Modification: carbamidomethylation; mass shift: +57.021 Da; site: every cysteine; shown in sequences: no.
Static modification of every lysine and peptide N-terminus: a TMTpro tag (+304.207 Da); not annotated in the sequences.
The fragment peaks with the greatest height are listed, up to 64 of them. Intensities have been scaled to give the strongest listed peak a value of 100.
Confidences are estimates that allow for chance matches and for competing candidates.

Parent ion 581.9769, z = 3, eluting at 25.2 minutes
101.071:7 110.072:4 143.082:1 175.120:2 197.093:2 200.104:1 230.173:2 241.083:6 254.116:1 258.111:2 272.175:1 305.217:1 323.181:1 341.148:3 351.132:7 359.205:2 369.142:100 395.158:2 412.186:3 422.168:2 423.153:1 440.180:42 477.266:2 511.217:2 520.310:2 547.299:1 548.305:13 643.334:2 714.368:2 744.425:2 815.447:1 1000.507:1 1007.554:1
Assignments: y1 +R 175.12 | y2 +P 272.18 | y3 +S 359.21 | y5 +FH 643.33 | y6 +A 714.37 | y9 +ATN 1000.51 | b2 +DG 477.27 | b3 +A 548.31 | b5 +PV 744.43 | a3 520.31 | H immonium 110.07 | tag ion 305.22
ID: DGAPVATNAFHSPR, probability 0.90
Mods: only the fixed ones; Matched intensity: 15%; Bonds covered: 8 of 13; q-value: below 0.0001; Protein: GPI-anchor transamidase component PIGS (Pigs, Q6PD26); Species: Mus musculus; Precursor neutral mass: 1742.909 Da

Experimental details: The sample derives from Mus musculus. Experimental condition: material: medial prefrontal cortex. Digestion was done with trypsin. Which instrument? Orbitrap Fusion Lumos.